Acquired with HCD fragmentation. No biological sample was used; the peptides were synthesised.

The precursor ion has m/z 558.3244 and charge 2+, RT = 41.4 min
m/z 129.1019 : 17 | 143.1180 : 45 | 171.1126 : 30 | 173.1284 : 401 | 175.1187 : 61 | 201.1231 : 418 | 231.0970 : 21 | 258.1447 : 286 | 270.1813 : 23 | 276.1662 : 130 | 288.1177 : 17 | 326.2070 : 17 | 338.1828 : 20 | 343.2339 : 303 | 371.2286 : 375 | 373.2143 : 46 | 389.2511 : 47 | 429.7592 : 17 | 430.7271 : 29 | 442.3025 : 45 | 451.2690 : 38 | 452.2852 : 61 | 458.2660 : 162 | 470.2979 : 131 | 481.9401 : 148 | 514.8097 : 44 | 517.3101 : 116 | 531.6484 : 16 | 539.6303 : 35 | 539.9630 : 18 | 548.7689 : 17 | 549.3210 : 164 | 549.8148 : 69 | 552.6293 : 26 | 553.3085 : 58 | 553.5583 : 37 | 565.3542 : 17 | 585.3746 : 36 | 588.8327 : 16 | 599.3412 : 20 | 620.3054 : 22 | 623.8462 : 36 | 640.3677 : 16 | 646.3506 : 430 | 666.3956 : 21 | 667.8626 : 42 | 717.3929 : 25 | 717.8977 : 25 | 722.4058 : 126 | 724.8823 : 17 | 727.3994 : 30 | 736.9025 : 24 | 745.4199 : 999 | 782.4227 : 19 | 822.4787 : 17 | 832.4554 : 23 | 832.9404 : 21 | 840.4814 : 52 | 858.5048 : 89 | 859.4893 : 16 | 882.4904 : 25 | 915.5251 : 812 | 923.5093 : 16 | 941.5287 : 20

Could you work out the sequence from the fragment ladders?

The precursor appears at m/z 558.3244 with charge 2+; its neutral mass is 1114.634 Da.

With water plus a proton (19.018) as the starting point, the y ladder from the C-terminus reads:
y1 175.1187: +156.1009 = R
y2 276.1662: +101.0475 = T
y3 389.2511: +113.0849 = L/I
y4 517.3101: +128.0590 = Q
y5 646.3506: +129.0405 = E
y6 745.4199: +99.0693 = V
y7 858.5048: +113.0849 = L/I
y8 915.5251: +57.0203 = G
Delta mass, final y ion to intact peptide (MH+): 200.12 = maybe L/I + S, or T + V; order not shown

The b ladder begins at 1.007 (a proton) and is read from the N-terminus:
b2 201.1231: +200.1158 = maybe L/I + S, or T + V; order not shown
b3 258.1447: +57.0216 = G
b4 371.2286: +113.0839 = L/I
b5 470.2979: +99.0693 = V
b6 599.3412: +129.0433 = E
b7 727.3994: +128.0582 = Q
b8 840.4814: +113.0820 = L/I
b9 941.5287: +101.0473 = T
Remaining mass between the last b ion and MH+ - H2O: 156.10 = R

Combined: <gap 200.1158>GLVEQLTR. These steps give only the mass of each gap. L = Leu or Ile.

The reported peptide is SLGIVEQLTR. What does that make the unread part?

SL accounts for the 200.1158 gap (calc. 200.116).
The whole peptide comes to 1114.635 Da, against 1114.634 measured.

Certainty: 99%
Annotated peaks: 143.1180 -> internal LG-CO, 171.1126 -> internal LG, 173.1284 -> a2+, 175.1187 -> y1+, 201.1231 -> b2+, 258.1447 -> b3+, 270.1813 -> internal GIV, 276.1662 -> y2+, 343.2339 -> a4+, 371.2286 -> b4+, 373.2143 -> y6++, 389.2511 -> y3+, 429.7592 -> y7++, 442.3025 -> a5+, 452.2852 -> b5-H2O+, 458.2660 -> y8++, 470.2979 -> b5+, 514.8097 -> y9++, 517.3101 -> y4+, 549.3210 -> precursor-H2O++, 549.8148 -> precursor-NH3++, 599.3412 -> b6+, 646.3506 -> y5+, 727.3994 -> b7+, 745.4199 -> y6+, 822.4787 -> b8-H2O+, 840.4814 -> b8+, 858.5048 -> y7+, 915.5251 -> y8+, 941.5287 -> b9+